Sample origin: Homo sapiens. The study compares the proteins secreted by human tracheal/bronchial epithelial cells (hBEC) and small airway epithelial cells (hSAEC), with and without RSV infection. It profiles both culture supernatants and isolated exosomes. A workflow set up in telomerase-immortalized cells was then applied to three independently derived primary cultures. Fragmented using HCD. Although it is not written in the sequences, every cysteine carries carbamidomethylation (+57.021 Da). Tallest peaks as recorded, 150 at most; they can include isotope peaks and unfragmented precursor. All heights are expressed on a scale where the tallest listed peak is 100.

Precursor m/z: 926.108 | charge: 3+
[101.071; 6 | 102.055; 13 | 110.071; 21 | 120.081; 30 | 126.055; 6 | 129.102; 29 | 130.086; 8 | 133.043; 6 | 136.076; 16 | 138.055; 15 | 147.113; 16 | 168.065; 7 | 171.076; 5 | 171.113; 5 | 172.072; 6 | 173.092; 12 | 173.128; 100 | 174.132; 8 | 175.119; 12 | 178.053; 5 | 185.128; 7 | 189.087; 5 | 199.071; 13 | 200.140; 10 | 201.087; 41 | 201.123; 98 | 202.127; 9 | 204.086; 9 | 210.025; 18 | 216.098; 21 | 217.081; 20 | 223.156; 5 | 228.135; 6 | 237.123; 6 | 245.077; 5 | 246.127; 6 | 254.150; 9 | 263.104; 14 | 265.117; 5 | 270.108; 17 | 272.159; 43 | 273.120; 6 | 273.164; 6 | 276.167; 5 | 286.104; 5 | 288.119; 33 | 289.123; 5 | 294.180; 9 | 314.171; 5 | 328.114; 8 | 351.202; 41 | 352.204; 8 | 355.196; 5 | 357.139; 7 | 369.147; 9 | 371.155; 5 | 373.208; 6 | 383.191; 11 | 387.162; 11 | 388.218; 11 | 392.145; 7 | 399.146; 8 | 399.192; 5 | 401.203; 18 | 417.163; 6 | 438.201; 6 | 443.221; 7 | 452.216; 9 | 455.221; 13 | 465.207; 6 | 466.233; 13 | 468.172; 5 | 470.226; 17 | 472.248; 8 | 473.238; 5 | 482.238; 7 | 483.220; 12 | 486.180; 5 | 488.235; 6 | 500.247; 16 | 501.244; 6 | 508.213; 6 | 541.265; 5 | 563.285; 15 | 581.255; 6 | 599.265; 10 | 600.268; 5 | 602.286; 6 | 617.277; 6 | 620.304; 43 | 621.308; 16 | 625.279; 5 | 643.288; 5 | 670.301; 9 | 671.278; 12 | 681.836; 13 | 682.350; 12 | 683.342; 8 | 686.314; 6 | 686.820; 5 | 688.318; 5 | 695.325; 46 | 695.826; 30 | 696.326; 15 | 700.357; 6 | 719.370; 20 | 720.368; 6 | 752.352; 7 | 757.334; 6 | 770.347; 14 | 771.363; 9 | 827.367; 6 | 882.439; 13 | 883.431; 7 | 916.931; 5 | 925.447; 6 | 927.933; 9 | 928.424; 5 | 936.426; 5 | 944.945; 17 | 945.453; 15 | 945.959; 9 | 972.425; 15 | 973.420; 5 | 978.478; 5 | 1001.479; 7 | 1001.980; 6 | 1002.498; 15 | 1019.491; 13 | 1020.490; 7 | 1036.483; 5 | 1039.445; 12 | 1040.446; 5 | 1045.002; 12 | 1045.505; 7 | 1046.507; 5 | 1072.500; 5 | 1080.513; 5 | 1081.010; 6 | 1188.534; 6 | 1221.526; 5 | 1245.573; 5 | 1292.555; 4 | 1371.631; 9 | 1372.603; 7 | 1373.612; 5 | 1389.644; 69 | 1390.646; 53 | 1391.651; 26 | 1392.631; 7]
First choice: SLAESEASLGNTNIPASDHYVGPN(deam)GFK (99%)
Modified residues: deamidation on N24
Explained intensity: 71%
Species: Homo sapiens
Precursor neutral mass: 2775.302 Da
Residues the ladder does not order: S1-L2, G10-I14, P15-D18
Interpreted peaks:
y1: 147.113
y2: 294.180
y3: 351.202
y4: 466.233
y5: 563.285
y6: 620.304
y7: 719.370
y8: 882.439
y9: 1019.491
y13: 1389.644
y13^2: 695.325
y18^2: 944.945
y19^2: 1001.479
y20^2: 1045.002
y21^2: 1080.513
b2: 201.123
b3: 272.159
b4: 401.203
b5: 488.235
b6: 617.277
b7: 688.318
y1-H2O: 129.102
y1-NH3: 130.086
y13-H2O: 1371.631
y13-H2O^2: 686.314
y18-NH3^2: 936.426
y20-NH3^2: 1036.483
b3-H2O: 254.150
b4-H2O: 383.191
b5-H2O: 470.226
b6-H2O: 599.265
b7-H2O: 670.301
b8-H2O: 757.334
a2: 173.128
a4: 373.208
int LG: 171.113
int GN: 172.072
int AE-CO: 173.092
int LA: 185.128
int ES-CO: 189.087
int ES-H2O: 199.071
int NI-CO: 200.140
int AE: 201.087
int NT: 216.098
int ES: 217.081
int NI: 228.135
int GPN(deam): 270.108
int GNT: 273.120
int AES: 288.119
int LAE: 314.171
int PASD: 371.155
int GNTN: 387.162
int AESE: 417.163
int PASDH: 508.213
int PASDHY: 671.278
imm. E: 102.055
imm. H: 110.071
imm. F: 120.081
imm. Y: 136.076
a2+i: 174.132
b2+i: 202.127
b3+i: 273.164
int AES+i: 289.123
y3+i: 352.204
b6-H2O+i: 600.268
y6+i: 621.308
y13-H2O^2+i: 686.820
y13^2+i: 695.826
y13^2+2i: 696.326
y7+i: 720.368
y18^2+i: 945.453
y18^2+2i: 945.959
y19^2+i: 1001.980
y9+i: 1020.490
y20^2+i: 1045.505
y21^2+i: 1081.010
y13+i: 1390.646
y13+2i: 1391.651